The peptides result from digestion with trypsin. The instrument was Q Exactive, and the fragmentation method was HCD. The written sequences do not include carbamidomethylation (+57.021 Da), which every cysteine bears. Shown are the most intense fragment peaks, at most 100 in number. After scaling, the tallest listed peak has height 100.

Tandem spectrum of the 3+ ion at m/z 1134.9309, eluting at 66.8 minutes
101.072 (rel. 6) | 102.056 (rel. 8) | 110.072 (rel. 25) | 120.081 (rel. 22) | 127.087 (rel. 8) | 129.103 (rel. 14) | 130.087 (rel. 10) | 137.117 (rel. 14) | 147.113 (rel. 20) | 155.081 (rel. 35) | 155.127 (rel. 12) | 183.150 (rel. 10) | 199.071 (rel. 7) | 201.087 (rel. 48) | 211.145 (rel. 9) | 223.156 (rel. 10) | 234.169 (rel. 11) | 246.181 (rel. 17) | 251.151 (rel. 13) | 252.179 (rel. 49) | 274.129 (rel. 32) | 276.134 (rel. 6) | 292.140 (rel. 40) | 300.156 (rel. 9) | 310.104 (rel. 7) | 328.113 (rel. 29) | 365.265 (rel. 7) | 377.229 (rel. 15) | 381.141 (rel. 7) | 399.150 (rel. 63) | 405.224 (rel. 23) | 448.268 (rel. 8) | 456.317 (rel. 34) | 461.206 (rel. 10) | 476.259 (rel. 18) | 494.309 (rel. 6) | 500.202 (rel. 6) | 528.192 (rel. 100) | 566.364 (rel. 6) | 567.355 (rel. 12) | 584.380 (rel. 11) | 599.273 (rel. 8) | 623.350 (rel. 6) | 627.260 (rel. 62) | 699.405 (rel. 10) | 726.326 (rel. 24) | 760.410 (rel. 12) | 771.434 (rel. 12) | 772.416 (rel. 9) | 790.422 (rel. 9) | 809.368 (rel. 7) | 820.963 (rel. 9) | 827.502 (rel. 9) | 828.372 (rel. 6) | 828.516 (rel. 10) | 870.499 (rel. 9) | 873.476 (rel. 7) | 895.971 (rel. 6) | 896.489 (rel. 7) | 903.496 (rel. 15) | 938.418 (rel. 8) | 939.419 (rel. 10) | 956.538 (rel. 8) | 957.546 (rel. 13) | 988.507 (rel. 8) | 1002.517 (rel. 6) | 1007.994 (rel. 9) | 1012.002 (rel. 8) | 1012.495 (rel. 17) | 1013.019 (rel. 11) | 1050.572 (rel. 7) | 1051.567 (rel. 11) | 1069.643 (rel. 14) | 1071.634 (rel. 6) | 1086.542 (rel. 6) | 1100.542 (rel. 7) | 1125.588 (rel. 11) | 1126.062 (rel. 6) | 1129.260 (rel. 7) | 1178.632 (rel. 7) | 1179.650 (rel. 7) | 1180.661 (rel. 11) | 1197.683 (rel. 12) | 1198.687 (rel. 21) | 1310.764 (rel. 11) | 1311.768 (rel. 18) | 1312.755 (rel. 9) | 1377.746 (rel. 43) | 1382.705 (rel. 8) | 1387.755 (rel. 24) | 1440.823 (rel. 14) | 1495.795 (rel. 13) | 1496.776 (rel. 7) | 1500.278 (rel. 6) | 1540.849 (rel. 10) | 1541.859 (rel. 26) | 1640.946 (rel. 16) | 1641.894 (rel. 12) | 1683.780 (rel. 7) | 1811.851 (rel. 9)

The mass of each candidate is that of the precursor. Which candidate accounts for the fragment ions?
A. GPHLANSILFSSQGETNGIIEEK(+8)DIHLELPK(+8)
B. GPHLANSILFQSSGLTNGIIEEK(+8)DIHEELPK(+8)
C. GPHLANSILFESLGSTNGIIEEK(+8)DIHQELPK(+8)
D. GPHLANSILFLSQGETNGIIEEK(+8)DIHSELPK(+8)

B - GPHLANSILFQSSGLTNGIIEEK(+8)DIHEELPK(+8). How many b and y ions match? 11 for A, 18 for B, 11 for C and 12 for D.

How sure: firm, 99%
Ion assignments: 252.179 y2; 292.140 b3; 155.081 b2; 274.129 b3-H2O; 110.072 H immonium; 405.224 b4; 120.081 F immonium; 476.259 b5; 377.229 a4; 903.496 b9; 137.117 y1-H2O; 1495.795 y12; 155.127 y1; 760.410 y6; 234.169 y2-H2O; 772.416 b8-H2O; 790.422 b8; 448.268 a5; 988.507 y8; 1382.705 y11; 102.056 E immonium; 127.087 a2; 873.476 y7; 365.265 y3; 1050.572 b10; 1178.632 b11; 1129.260 precursor-NH3+++; 1002.517 b20-NH3++; 101.072 Q immonium; 623.350 y5; 494.309 y4